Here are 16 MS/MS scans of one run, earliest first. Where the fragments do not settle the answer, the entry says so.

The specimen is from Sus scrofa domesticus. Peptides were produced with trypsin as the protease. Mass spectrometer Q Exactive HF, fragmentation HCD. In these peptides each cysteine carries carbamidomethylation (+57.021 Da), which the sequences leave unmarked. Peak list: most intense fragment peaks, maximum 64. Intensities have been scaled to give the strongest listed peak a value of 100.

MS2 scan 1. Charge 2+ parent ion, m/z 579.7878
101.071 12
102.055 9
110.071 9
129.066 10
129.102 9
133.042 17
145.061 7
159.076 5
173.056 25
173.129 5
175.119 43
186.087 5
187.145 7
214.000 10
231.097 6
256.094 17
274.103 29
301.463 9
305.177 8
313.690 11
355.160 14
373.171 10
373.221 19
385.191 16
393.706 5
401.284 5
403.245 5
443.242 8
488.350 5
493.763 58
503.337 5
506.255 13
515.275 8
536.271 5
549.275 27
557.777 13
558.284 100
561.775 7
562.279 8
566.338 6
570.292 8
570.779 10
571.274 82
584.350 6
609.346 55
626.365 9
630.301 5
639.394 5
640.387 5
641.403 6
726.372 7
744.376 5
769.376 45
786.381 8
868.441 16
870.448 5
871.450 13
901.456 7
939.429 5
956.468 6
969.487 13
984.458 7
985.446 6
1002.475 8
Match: [Carbamyl]-ETVCPRPTR
Probability: 0.90
Calculated mass: 1157.5611 Da
Precursor mass error: -0.1 ppm
Share of listed intensity explained: 57%
Fragment assignments:
| m/z | ion |
|---|---|
| 571.274 | precursor-NH3^2+ |
| 493.763 | y8^2+ |
| 609.346 | y5-NH3 |
| 769.376 | y6-NH3 |
| 175.119 | y1 |
| 274.103 | b2 |
| 173.056 | b1 |
| 373.221 | y3 |
| 256.094 | b2-H2O |
| 133.042 | C(cam) immonium |
| 868.441 | y7-NH3 |
| 385.191 | y6-NH3^2+ |
| 355.160 | b3-H2O |
| 969.487 | y8-NH3 |
| 313.690 | y5^2+ |
| 570.779 | precursor-H2O^2+ |
| 373.171 | b3 |
| 102.055 | E immonium |
| 305.177 | y5-NH3^2+ |
| 443.242 | y7^2+ |
| 984.458 | b8 |
| 145.061 | a1 |
| 956.468 | a8 |
| 393.706 | y6^2+ |

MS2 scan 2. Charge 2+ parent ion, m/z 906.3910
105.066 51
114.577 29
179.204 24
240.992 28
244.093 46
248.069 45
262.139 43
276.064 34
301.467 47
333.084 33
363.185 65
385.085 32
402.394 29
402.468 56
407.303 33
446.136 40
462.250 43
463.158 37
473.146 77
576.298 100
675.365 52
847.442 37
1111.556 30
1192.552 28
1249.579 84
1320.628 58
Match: SCDGAAGTEDTAVNVTDK as its M+1 isotope
Probability: 0.99
Calculated mass: 1809.7687 Da
Share of listed intensity explained: 63%
Fragment assignments:
| m/z | ion |
|---|---|
| 576.298 | y5 |
| 1249.579 | y12 |
| 473.146 | b5-H2O |
| 363.185 | y3 |
| 1320.628 | y13 |
| 675.365 | y6 |
| 244.093 | internal DGA |
| 248.069 | b2 |
| 462.250 | y4 |
| 262.139 | y2 |
| 847.442 | y8 |
| 276.064 | internal CD |
| 333.084 | internal CDG |
| 1192.552 | y11 |

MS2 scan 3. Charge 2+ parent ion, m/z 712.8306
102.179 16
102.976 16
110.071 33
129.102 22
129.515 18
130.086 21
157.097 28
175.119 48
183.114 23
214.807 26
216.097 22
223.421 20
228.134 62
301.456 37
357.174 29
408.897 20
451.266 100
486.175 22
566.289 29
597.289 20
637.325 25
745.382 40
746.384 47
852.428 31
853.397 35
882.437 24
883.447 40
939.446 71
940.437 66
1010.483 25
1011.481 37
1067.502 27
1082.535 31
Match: LNEQSSEAN[Deamidated]LYR
Probability: 0.99
Calculated mass: 1423.6579 Da
Precursor mass error: -7.9 ppm
Share of listed intensity explained: 35%
Fragment assignments:
| m/z | ion |
|---|---|
| 451.266 | y3 |
| 940.437 | y8 |
| 228.134 | b2 |
| 175.119 | y1 |
| 853.397 | y7 |
| 357.174 | b3 |
| 566.289 | y4 |
| 637.325 | y5 |

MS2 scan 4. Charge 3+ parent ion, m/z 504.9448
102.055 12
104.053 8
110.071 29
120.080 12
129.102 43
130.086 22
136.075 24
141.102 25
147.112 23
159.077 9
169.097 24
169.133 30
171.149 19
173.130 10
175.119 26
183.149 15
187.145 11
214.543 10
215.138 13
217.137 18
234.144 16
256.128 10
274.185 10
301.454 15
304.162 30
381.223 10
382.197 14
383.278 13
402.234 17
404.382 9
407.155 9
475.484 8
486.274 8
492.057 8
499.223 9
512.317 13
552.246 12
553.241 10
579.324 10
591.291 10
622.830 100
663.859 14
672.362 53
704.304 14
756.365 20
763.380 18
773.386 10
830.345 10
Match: APVSGTLLPSREER as its M+1 isotope
Probability: 0.90
Calculated mass: 1510.8104 Da
Share of listed intensity explained: 38%
Fragment assignments:
| m/z | ion |
|---|---|
| 622.830 | y11^2+ |
| 672.362 | y12^2+ |
| 304.162 | y2 |
| 175.119 | y1 |
| 141.102 | a2 |
| 169.097 | b2 |
| 756.365 | y6-NH3 |
| 663.859 | y12-NH3^2+ |
| 102.055 | E immonium |
| 773.386 | y6 |
| 579.324 | y10^2+ |

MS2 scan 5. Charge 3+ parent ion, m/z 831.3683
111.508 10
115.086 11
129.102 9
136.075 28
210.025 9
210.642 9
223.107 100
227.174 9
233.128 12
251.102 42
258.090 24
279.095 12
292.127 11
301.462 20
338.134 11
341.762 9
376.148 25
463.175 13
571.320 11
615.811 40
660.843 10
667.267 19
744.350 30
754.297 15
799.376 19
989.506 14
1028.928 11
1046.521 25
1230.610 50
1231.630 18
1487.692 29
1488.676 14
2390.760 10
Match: SYSPYDYQPCPSGPNQSYRPK as its M+1 isotope
Probability: 0.85
Other contenders: SYSPYDYQ[Deamidated]PCPSGPNQSYRPK 0.05
A deamidated peptide is hard to tell from a heavier isotope of the unmodified one.
Calculated mass: 2490.0910 Da
Share of listed intensity explained: 74%
Fragment assignments, taking the likeliest candidate:
| m/z | ion |
|---|---|
| 223.107 | a2 |
| 1230.610 | y11 |
| 251.102 | b2 |
| 615.811 | y11^2+ |
| 744.350 | y13^2+ |
| 1487.692 | y13 |
| 136.075 | Y immonium |
| 376.148 | internal PYD |
| 1046.521 | y9 |
| 258.090 | internal PC |
| 667.267 | internal PYDYQ |
| 799.376 | y14-H2O^2+ |
| 989.506 | y8 |
| 463.175 | internal SPYD |
| 279.095 | internal YD |
| 338.134 | b3 |
| 292.127 | internal YQ |
| 129.102 | y1-H2O |

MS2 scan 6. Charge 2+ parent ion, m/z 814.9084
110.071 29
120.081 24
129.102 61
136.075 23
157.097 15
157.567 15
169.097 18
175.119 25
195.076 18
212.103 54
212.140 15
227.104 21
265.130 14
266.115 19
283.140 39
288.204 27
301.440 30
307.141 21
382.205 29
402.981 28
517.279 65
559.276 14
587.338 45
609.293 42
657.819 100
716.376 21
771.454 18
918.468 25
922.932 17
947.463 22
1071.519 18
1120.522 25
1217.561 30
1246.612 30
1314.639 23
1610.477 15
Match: LAEPPSDMQEIELR as its M+1 isotope
Probability: 0.90
Calculated mass: 1626.7923 Da
Share of listed intensity explained: 29%
Fragment assignments:
| m/z | ion |
|---|---|
| 657.819 | y11^2+ |
| 609.293 | y10^2+ |
| 1217.561 | y10 |
| 288.204 | y2 |
| 175.119 | y1 |
| 918.468 | y7 |
| 1120.522 | y9 |
| 1314.639 | y11 |

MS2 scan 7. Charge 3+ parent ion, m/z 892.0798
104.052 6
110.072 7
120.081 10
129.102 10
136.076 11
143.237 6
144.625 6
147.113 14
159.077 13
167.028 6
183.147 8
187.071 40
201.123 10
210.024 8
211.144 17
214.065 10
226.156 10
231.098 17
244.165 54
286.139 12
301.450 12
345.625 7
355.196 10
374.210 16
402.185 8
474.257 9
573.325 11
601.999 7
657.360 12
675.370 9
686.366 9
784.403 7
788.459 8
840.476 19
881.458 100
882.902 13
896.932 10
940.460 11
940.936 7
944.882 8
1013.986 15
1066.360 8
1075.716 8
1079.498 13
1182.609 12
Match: GEVTEMFSYEESNSKDPVAVTEPK as its M+1 isotope
Probability: 0.99
Calculated mass: 2672.2163 Da
Share of listed intensity explained: 50%
Taxon: Sus scrofa
Fragment assignments:
| m/z | ion |
|---|---|
| 244.165 | y2 |
| 187.071 | b2 |
| 840.476 | y8 |
| 231.098 | internal TE |
| 1013.986 | y18^2+ |
| 147.113 | y1 |
| 1079.498 | y19^2+ |
| 159.077 | a2 |
| 286.139 | b3 |
| 573.325 | y5 |
| 940.460 | y17^2+ |
| 136.076 | Y immonium |
| 201.123 | internal VT |
| 226.156 | y2-H2O |
| 896.932 | y16^2+ |
| 355.196 | y3-H2O |
| 129.102 | y1-H2O |
| 120.081 | F immonium |
| 474.257 | y4 |
| 686.366 | y13^2+ |
| 104.052 | M immonium |

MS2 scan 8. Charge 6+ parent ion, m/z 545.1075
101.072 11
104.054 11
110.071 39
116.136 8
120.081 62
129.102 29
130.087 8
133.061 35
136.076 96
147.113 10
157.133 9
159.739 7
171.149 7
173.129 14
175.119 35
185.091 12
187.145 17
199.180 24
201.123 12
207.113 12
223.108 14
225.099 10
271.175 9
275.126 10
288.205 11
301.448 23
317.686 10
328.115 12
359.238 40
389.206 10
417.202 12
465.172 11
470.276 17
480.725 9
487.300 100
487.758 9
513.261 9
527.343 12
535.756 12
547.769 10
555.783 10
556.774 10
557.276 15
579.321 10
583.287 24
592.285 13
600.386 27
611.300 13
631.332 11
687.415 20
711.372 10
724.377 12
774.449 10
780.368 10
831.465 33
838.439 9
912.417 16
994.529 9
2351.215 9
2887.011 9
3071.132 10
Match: DEDSAEALLKKHEALM[Oxidation]SDLSAYGSSIQALR as its M+1 isotope
Probability: 0.80
Other contenders: DEDSAEALLKKH[Oxidation]EALMSDLSAYGSSIQALR as its M+1 isotope 0.10
Too few site-determining ions to place the modification firmly.
Taxon: Sus scrofa
Fragment assignments, taking the likeliest candidate:
| m/z | ion |
|---|---|
| 487.300 | y4 |
| 136.076 | Y immonium |
| 359.238 | y3 |
| 110.071 | H immonium |
| 175.119 | y1 |
| 831.465 | y8 |
| 600.386 | y5 |
| 687.415 | y6 |
| 470.276 | y4-NH3 |
| 173.129 | internal LS-CO |
| 592.285 | b11-NH3^2+ |
| 201.123 | internal LS |
| 101.072 | Q immonium |
| 104.054 | M immonium |
| 288.205 | y2 |
| 774.449 | y7 |
| 994.529 | y9 |
| 513.261 | b14^3+ |
| 271.175 | y2-NH3 |

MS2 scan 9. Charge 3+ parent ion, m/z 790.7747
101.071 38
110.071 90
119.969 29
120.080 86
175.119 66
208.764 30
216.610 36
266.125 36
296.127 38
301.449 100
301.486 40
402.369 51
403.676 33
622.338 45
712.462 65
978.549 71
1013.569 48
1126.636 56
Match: LRSPLPWQHQLEGDTLIIPR as its M+1 isotope
Probability: 0.90
Calculated mass: 2368.3015 Da
Share of listed intensity explained: 54%
Fragment assignments:
| m/z | ion |
|---|---|
| 110.071 | H immonium |
| 978.549 | b8 |
| 175.119 | y1 |
| 712.462 | y6 |
| 1126.636 | y10 |
| 1013.569 | y9 |
| 622.338 | b10^2+ |
| 101.071 | Q immonium |
| 266.125 | internal QH |

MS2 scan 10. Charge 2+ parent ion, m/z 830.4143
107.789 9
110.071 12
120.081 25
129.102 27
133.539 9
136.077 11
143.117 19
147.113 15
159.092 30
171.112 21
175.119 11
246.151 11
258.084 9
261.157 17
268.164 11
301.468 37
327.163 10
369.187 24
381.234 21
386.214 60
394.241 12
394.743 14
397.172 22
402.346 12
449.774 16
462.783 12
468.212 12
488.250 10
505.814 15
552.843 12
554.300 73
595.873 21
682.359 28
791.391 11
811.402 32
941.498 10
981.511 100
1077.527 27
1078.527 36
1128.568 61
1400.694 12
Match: GLSSWFGLEQPAPGGR as its M+1 isotope
Probability: 0.99
Calculated mass: 1657.8213 Da
Share of listed intensity explained: 53%
Taxon: Sus scrofa
Fragment assignments:
| m/z | ion |
|---|---|
| 981.511 | y10 |
| 554.300 | y6 |
| 1128.568 | y11 |
| 386.214 | y4 |
| 811.402 | y8 |
| 159.092 | W immonium |
| 682.359 | y7 |
| 120.081 | F immonium |
| 369.187 | y4-NH3 |
| 171.112 | b2 |
| 143.117 | a2 |
| 175.119 | y1 |
| 327.163 | b4-H2O |

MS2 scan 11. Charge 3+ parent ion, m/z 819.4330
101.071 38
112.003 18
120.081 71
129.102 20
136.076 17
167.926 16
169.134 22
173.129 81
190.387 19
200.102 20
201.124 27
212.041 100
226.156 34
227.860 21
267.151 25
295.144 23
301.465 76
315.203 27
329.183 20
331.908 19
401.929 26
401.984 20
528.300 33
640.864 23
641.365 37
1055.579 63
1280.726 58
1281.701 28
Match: SIQAAFFFFDPKPAEDKINLR as its M+2 isotope
Probability: 0.60
Fragment assignments:
| m/z | ion |
|---|---|
| 173.129 | a2 |
| 120.081 | F immonium |
| 1055.579 | y9 |
| 1280.726 | y11 |
| 101.071 | Q immonium |
| 641.365 | y11^2+ M+1 |
| 528.300 | y9^2+ |
| 201.124 | b2 |
| 640.864 | y11^2+ |
| 329.183 | b3 |

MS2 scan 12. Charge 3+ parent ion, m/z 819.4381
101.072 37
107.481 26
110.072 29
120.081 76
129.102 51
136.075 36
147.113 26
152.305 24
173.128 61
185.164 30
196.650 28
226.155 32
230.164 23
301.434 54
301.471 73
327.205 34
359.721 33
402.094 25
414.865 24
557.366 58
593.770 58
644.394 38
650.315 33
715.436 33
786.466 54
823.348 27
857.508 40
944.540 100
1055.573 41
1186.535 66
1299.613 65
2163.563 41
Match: SSSTSSQHELAALLVSAAASPSLIK as its M+1 isotope
Probability: 0.90
Calculated mass: 2454.2966 Da
Share of listed intensity explained: 50%
Fragment assignments:
| m/z | ion |
|---|---|
| 944.540 | y10 |
| 1186.535 | b12 |
| 1299.613 | b13 |
| 557.366 | y5 |
| 593.770 | b12^2+ |
| 786.466 | y8 |
| 129.102 | y1-H2O |
| 857.508 | y9 |
| 644.394 | y6 |
| 101.072 | Q immonium |
| 715.436 | y7 |
| 650.315 | b13^2+ |
| 110.072 | H immonium |
| 147.113 | y1 |

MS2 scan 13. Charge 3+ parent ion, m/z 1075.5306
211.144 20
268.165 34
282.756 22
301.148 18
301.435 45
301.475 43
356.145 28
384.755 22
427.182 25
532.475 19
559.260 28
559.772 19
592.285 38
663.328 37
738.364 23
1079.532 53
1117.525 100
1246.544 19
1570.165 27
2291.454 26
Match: APEEPTIQVNPLGISVNSEEPEEVATCVGR as its M+3 isotope
Probability: 0.60
Fragment assignments:
| m/z | ion |
|---|---|
| 1117.525 | y10 |
| 1079.532 | b10 |
| 592.285 | y5 |
| 663.328 | y6 |
| 268.165 | internal PLG |
| 356.145 | internal PEE |
| 427.182 | b4 |
| 738.364 | b7 |
| 211.144 | internal PL |
| 301.148 | internal SVN |

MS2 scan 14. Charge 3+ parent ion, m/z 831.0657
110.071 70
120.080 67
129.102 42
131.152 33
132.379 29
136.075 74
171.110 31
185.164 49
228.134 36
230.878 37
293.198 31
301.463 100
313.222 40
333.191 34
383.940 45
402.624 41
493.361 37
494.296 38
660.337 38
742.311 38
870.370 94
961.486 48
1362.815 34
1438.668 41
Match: HQDVFDQPTLNSFMGLGQAAWK as its M+1 isotope
Probability: 0.55
Other contenders: HQDVFDQPTLN[Deamidated]SFMGLGQAAWK 0.05
A deamidated peptide is hard to tell from a heavier isotope of the unmodified one.
Fragment assignments, taking the likeliest candidate:
| m/z | ion |
|---|---|
| 870.370 | b7 |
| 110.071 | H immonium |
| 120.080 | F immonium |
| 961.486 | y9 |
| 129.102 | y1-H2O |
| 660.337 | y6 |
| 742.311 | b6 |
| 228.134 | internal GLG |
| 333.191 | y2 |

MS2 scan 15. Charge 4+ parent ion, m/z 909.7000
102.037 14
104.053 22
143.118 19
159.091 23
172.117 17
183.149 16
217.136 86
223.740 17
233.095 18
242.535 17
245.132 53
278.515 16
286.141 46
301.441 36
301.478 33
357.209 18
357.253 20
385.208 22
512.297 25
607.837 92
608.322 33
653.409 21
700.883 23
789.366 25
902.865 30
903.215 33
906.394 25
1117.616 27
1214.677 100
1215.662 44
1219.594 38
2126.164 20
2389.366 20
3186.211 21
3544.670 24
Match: MLLADQDQSWKEEVVTMETWPPLKPSCLFR as its M+1 isotope
Probability: 0.60
Fragment assignments:
| m/z | ion |
|---|---|
| 1214.677 | y10 |
| 607.837 | y10^2+ |
| 217.136 | a2 |
| 245.132 | b2 |
| 1117.616 | y9 |
| 700.883 | y11^2+ |
| 159.091 | W immonium |
| 104.053 | M immonium |

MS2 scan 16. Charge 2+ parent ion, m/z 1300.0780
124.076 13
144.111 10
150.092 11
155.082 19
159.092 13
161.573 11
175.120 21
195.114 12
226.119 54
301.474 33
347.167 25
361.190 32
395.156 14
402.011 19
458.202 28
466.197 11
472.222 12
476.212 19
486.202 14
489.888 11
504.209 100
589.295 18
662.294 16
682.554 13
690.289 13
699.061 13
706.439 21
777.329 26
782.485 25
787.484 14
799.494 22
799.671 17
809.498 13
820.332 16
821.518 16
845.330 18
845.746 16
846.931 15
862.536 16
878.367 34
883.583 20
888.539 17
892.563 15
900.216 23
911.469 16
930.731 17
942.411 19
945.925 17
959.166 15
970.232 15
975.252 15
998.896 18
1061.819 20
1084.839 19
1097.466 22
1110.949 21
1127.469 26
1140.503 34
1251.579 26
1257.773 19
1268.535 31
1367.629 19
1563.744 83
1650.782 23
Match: EEPGAYDWSPVVQYVCELEGDR as its M+1 isotope
Probability: 0.90
Calculated mass: 2597.1380 Da
Share of listed intensity explained: 38%
Taxon: Sus scrofa
Fragment assignments:
| m/z | ion |
|---|---|
| 504.209 | internal PGAYD |
| 1563.744 | y13 |
| 226.119 | internal PGA |
| 1140.503 | y9 |
| 878.367 | y7 |
| 458.202 | y4-H2O |
| 347.167 | y3 |
| 1650.782 | y14 |
| 175.120 | y1 |
| 1367.629 | y11 |
| 476.212 | y4 |
| 589.295 | y5 |
| 486.202 | internal DWSP |
| 395.156 | b4-H2O |
| 690.289 | internal PGAYDW |
| 159.092 | W immonium |
| 466.197 | b5-H2O |